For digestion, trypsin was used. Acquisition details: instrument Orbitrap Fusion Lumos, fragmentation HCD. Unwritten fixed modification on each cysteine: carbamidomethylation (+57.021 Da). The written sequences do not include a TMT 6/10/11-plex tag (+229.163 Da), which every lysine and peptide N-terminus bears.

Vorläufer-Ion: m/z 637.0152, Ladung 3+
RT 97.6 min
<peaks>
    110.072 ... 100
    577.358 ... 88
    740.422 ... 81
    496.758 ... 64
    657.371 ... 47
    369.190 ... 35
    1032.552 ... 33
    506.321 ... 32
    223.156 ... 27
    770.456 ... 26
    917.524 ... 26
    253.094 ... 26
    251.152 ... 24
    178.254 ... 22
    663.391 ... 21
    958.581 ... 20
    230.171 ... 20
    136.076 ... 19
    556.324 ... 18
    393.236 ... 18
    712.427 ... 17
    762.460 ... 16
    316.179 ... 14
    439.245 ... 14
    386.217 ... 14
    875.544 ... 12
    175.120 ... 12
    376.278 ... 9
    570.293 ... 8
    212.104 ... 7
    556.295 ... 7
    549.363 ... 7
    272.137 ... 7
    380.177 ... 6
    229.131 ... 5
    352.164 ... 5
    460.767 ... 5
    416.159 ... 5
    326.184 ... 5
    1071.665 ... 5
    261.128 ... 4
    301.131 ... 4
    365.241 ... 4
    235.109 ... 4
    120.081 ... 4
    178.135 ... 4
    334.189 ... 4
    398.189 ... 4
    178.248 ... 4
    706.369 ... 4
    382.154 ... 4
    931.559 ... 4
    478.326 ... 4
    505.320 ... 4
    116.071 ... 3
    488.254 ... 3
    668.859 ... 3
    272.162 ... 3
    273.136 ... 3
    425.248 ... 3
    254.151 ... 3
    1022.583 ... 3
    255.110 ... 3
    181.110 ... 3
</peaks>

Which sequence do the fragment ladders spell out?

Neutral mass 1908.024 Da (precursor m/z 637.0152, 3+).

y fragments, read from the C-terminus, starting with one water and one proton (19.018):
y1 175.120: +156.102 = R
y3 386.217: +211.097 = a gap, perhaps N + P
y5 556.324: +170.107 = a gap, perhaps A + V, or G + L/I
y6 657.371: +101.047 = T
y7 770.456: +113.085 = L/I
y8 917.524: +147.068 = F
y9 1032.552: +115.028 = D
From the last y ion to the whole peptide (MH+): 876.48 = unidentified residues

b ladder (N-terminus first), start = proton (1.007):
b1 393.236: +392.229 = Y with the terminal +229.16
b2 506.321: +113.085 = L/I
b3 577.358: +71.037 = A
b4 740.422: +163.064 = Y

Joining the ladders at b 740.422 and y 1032.552: 137.06 = H

Together the steps give YLAYHDFLT[170.107][211.097]R, with each open stretch written as its mass. Mass does not tell L from I, so L stands for either.

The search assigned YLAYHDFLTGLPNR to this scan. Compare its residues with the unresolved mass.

- GL: calculated 170.106, observed 170.107
- PN: calculated 211.096, observed 211.097
Its calculated mass is 1908.010 Da, and the precursor gives 1908.024.

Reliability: almost certain
Ions assigned: 175.120: y1, 386.217: y3, 556.324: y5, 657.371: y6, 770.456: y7, 917.524: y8, 1032.552: y9, 393.236: b1, 506.321: b2, 577.358: b3, 740.422: b4, 439.245: b5^2+, 496.758: b6^2+, 570.293: b7^2+, 272.137: y2-17, 369.190: y3-17, 365.241: a1, 478.326: a2, 549.363: a3, 712.427: a4, 212.104: PN internal, 235.109: AY internal, 253.094: HD internal, 254.151: LTG-18 internal, 272.162: LTG internal, 273.136: YH-28 internal, 301.131: YH internal, 416.159: YHD internal, 110.072: imm(H), 120.081: imm(F), 136.076: imm(Y), 230.171: intact tag